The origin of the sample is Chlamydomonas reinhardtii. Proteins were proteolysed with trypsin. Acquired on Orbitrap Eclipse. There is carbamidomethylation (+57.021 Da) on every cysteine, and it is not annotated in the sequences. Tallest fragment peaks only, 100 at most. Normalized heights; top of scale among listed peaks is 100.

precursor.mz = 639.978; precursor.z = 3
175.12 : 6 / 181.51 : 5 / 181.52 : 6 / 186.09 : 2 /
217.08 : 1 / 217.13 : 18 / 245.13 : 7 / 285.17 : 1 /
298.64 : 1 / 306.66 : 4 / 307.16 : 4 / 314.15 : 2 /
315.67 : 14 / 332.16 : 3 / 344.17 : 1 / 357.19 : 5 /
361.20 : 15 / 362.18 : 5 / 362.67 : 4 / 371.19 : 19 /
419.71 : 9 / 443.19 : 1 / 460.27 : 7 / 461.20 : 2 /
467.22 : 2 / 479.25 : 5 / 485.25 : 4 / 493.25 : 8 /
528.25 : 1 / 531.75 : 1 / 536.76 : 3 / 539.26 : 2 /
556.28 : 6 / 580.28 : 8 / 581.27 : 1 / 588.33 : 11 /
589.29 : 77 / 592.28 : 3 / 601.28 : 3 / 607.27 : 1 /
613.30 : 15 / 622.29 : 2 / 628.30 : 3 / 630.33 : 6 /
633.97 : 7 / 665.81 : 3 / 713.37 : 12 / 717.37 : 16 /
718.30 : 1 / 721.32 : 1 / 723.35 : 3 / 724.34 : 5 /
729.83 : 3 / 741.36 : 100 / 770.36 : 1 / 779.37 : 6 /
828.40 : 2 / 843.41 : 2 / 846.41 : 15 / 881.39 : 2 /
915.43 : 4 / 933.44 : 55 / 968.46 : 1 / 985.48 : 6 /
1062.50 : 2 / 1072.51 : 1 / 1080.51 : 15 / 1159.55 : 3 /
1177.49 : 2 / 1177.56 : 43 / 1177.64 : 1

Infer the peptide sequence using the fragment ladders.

Precursor neutral mass is 1916.912 Da (m/z 639.978, charge state 3+).

y-ion series, C-terminus onward, starting at 19.018 (water plus a proton):
y1 175.12: +156.10 = R
y2 361.20: +186.08 = W
y3 460.27: +99.07 = V
y4 588.33: +128.06 = Q
y5 717.37: +129.04 = E
y6 846.41: +129.04 = E
y7 933.44: +87.03 = S
y8 1080.51: +147.07 = F
y9 1177.56: +97.05 = P
Interval from the last y ion to the full peptide (MH+): 740.36 = residues left unassigned

The b series goes from the N-terminus, and its starting value is a proton (1.007):
b2 285.17: +284.16 = possibly Q + R
b4 485.25: +200.08 = possibly A + E
b5 556.28: +71.03 = A
b6 613.30: +57.02 = G
b7 741.36: +128.06 = Q
b9 985.48: +244.12 = possibly F + P, or L/I + M
b10 1072.51: +87.03 = S

So far the sequence reads [284.16][200.08]AGQPFSEEQVWR, with masses in place of the unread parts.

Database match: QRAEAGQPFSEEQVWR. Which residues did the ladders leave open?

- QR: calculated 284.160, observed 284.16
- AE: calculated 200.080, observed 200.08
The peptide's calculated mass is 1916.913 Da.

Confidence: 99%
Peak labels: [(175.12, "y1"), (186.09, "int(GQ)"), (217.08, "int(SE)"), (217.13, "int(PF-CO)"), (245.13, "int(PF)"), (285.17, "b2"), (298.64, "b6-NH3++"), (307.16, "b6++"), (314.15, "int(PFS-H2O)"), (332.16, "int(PFS)"), (344.17, "y2-NH3"), (357.19, "int(RAE)"), (361.20, "y2"), (362.18, "b7-H2O++"), (362.67, "b7-NH3++"), (371.19, "b7++"), (419.71, "b8++"), (460.27, "y3"), (461.20, "int(PFSE)"), (467.22, "y7++"), (485.25, "b4"), (493.25, "b9++"), (528.25, "b10-NH3++"), (531.75, "y8-H2O++"), (536.76, "b10++"), (539.26, "b5-NH3"), (556.28, "b5"), (580.28, "y9-H2O++"), (588.33, "y4"), (589.29, "y9++"), (592.28, "b11-H2O++"), (601.28, "b11++"), (613.30, "b6"), (633.97, "p-H2O+++"), (665.81, "b12++"), (713.37, "a7"), (717.37, "y5"), (718.30, "int(PFSEEQ)"), (721.32, "b13-NH3++"), (723.35, "b7-H2O"), (724.34, "b7-NH3"), (729.83, "b13++"), (741.36, "b7"), (770.36, "b14-H2O++"), (779.37, "b14++"), (828.40, "y6-H2O"), (846.41, "y6"), (915.43, "y7-H2O"), (933.44, "y7"), (968.46, "b9-NH3"), (985.48, "b9"), (1062.50, "y8-H2O"), (1072.51, "b10"), (1080.51, "y8"), (1159.55, "y9-H2O"), (1177.56, "y9")]